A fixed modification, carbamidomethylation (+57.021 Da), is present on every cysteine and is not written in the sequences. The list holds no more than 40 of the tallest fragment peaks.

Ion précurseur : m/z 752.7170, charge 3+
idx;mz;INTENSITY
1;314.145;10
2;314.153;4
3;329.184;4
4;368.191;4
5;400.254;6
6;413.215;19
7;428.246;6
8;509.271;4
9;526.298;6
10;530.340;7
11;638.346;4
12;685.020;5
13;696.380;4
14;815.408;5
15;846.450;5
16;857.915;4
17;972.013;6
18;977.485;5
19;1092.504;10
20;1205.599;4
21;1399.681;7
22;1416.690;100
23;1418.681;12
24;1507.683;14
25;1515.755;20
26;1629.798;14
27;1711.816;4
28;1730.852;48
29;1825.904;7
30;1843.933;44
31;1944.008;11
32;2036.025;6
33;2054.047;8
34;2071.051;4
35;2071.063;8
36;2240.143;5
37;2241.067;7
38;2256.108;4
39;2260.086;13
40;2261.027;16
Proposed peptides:
1. ANQVITNVPNIDMNSDLKNR [high, 99%]
Molecular formula: C93H158N30O33S
Calculated monoisotopic mass: 2255.1328 Da
Intensity explained: 72%
Order not fixed by the main ion series: A1-N2, P9-N10, N14-D16, L17-R20
Marked peaks:
530.340 y(4)
846.450 y(7)
977.485 y(8)
1092.504 y(9)
1205.599 y(10)
1416.690 y(12)
1515.755 y(13)
1629.798 y(14)
815.408 y(14)(2+)
1730.852 y(15)
1843.933 y(16)
972.013 y(17)(2+)
2071.063 y(18)
314.145 b(3)
413.215 b(4)
526.298 b(5)
1399.681 y(12)-NH3
1825.904 y(16)-H2O
2054.047 y(18)-NH3
509.271 b(5)-NH3
329.184 internal-ITN

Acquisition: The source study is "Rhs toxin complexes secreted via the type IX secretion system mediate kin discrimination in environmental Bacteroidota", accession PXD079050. Source organism: Chryseobacterium nematophagum. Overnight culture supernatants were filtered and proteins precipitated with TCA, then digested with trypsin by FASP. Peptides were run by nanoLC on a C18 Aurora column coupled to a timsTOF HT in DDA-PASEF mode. Recorded for this sample: material: culture supernatant (secreted proteins); genotype: wild type; time: overnight culture; extract: TCA precipitation. Protein digestion was performed with trypsin. MS/MS acquired on timsTOF HT.